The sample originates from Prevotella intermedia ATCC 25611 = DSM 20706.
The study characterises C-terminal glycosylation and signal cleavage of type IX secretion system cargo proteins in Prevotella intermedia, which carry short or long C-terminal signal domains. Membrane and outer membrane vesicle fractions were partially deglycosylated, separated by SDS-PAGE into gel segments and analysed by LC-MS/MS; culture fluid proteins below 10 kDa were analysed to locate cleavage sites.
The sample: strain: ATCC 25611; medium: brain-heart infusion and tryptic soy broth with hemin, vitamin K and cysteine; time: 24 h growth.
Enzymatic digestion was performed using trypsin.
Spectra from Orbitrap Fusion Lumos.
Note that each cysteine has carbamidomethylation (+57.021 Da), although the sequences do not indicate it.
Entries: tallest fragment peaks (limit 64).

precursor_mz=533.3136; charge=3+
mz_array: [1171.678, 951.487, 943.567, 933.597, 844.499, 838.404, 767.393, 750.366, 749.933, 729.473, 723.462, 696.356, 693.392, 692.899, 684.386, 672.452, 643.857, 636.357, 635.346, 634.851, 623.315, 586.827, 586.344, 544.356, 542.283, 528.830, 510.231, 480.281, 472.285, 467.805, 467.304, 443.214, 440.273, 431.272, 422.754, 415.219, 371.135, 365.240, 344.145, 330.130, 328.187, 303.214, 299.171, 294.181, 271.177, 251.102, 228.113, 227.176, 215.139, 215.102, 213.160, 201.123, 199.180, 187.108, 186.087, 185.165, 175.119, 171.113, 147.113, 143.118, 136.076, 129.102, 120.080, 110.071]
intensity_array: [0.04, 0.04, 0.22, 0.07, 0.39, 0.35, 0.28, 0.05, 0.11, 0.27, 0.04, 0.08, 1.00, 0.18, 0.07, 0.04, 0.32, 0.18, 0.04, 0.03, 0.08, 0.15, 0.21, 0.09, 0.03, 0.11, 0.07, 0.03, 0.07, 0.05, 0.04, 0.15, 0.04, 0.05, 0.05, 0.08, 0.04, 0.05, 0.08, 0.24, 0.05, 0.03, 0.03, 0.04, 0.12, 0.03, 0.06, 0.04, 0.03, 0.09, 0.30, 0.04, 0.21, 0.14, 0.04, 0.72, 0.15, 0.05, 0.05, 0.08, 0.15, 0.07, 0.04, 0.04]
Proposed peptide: VIVDDLVDGKLQKR
Probability correct: 99%
Calculated mass: 1596.9199 Da
Mass error: -0.6 ppm
Bond coverage: 13 of 13
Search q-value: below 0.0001
Species: Prevotella intermedia
Precursor neutral mass: 1596.919 Da
Order not shown by the fragments: none
Matched peaks: 693.39 [y(12) 2+] | 185.17 [a(2)] | 844.50 [y(7)] | 643.86 [y(11) 2+] | 213.16 [b(2)] | 729.47 [y(6)] | 330.13 [int VDD] | 943.57 [y(8)] | 586.34 [y(10) 2+] | 443.21 [int IVDD] | 175.12 [y(1)] | 187.11 [int VD-CO] | 528.83 [y(9) 2+] | 749.93 [y(13) 2+] | 215.10 [int VD] | 544.36 [y(4)] | 344.15 [int DDL] | 684.39 [y(12)-H2O 2+] | 472.29 [y(8) 2+] | 365.24 [y(6) 2+] | 431.27 [y(3)] | 422.75 [y(7) 2+] | 328.19 [int IVD] | 1171.68 [y(10)] | 672.45 [y(5)] | 635.35 [y(11)-NH3 2+] | 634.85 [y(11)-H2O 2+] | 303.21 [y(2)] | 542.28 [b(5)]
Probably mixed in: LISQLYGDR [z=2] - 227.18 [b(2)] | 510.23 [y(4)] | 623.32 [y(5)] | 838.40 [y(7)] | 951.49 [y(8)]